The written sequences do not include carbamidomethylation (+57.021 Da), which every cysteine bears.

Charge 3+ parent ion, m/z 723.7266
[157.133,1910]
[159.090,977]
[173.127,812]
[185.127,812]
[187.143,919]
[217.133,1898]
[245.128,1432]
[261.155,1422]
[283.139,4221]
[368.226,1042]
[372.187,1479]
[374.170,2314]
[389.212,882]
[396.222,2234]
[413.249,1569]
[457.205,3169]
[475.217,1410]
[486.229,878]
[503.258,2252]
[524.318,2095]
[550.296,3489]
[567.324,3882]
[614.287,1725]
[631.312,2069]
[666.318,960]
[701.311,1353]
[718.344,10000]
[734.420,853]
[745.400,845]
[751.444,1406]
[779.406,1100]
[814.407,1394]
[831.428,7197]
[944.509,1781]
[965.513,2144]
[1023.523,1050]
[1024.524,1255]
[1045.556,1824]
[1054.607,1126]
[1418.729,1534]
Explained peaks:
m/z 261.155: y(3) +GGK
m/z 389.212: y(4) +Q
m/z 503.258: y(5) +N
m/z 631.312: y(6) +Q
m/z 718.344: y(7) +S
m/z 831.428: y(8) +L
m/z 944.509: y(9) +L
m/z 1045.556: y(10) +T
m/z 1418.729: y(13) +PFE
m/z 185.127: b(2) +AL
m/z 751.444: b(7)
m/z 372.187: y(4)-NH3
m/z 486.229: y(5)-NH3
m/z 614.287: y(6)-NH3
m/z 701.311: y(7)-NH3
m/z 814.407: y(8)-NH3
m/z 734.420: b(7)-NH3
m/z 157.133: a(2)
m/z 217.133: int PF-CO
m/z 245.128: int PF
m/z 283.139: int PGQ
m/z 374.170: int PFE
m/z 396.222: int LPGQ
m/z 413.249: int QLK[+43.0058]
m/z 475.217: int PFET
m/z 567.324: int PGQLK[+43.0058]
Top candidate: ALPGQLK[+43.0058]PFETLLSQNQGGK (confidence 0.40)
Measured neutral mass: 2168.158 Da

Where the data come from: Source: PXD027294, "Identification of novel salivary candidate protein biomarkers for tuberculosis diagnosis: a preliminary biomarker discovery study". Sample: Homo sapiens. Experimental condition: material: saliva. The digestion used trypsin. The instrument in this experiment was Q Exactive; ions were fragmented by HCD.